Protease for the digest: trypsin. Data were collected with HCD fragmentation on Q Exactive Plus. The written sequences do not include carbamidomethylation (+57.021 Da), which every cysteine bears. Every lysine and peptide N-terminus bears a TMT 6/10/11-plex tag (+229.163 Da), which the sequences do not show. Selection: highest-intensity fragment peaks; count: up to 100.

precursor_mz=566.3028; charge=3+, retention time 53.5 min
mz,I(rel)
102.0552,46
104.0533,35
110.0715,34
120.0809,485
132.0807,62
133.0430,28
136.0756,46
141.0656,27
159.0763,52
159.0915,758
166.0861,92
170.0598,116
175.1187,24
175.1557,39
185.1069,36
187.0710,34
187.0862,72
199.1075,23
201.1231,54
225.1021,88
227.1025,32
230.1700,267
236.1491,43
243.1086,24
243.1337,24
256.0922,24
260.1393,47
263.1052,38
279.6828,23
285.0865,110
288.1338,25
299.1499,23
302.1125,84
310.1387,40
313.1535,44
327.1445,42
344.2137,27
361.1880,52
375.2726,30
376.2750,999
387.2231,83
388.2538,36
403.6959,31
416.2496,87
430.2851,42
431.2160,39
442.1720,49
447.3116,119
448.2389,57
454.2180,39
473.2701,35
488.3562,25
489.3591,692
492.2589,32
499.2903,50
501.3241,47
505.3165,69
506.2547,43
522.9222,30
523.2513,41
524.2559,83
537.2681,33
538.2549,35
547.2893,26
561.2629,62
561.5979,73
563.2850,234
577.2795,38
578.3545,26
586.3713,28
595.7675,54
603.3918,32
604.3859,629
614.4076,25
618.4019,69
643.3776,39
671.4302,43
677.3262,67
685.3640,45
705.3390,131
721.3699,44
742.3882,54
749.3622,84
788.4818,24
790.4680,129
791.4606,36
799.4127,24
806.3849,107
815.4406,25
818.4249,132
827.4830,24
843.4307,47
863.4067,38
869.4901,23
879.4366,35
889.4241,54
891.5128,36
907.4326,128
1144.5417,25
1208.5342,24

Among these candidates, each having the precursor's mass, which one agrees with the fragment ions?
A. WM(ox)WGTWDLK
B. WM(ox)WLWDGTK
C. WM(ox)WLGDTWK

WM(ox)WGTWDLK, listed as A.

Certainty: fairly high, 95%
Annotated peaks: y1 376.2750; y2 489.3591; y3 604.3859; y4 790.4680; y5 891.5128; b1 416.2496; b2 563.2850; b3 749.3622; b4 806.3849; b5 907.4326; b7 1208.5342; y3-H2O 586.3713; y4-NH3(2+) 387.2231; b3-CH4SO 685.3640; b4-CH4SO 742.3882; b5-CH4SO 843.4307; b5-H2O 889.4241; b7-CH4SO 1144.5417; a1 388.2538; a3 721.3699; a5 879.4366; internal GT-H2O 141.0656; internal GT 159.0763; internal TW-CO 260.1393; internal TW 288.1338; internal WD 302.1125; imm(M) 104.0533; imm(W) 159.0915; tag ion 230.1700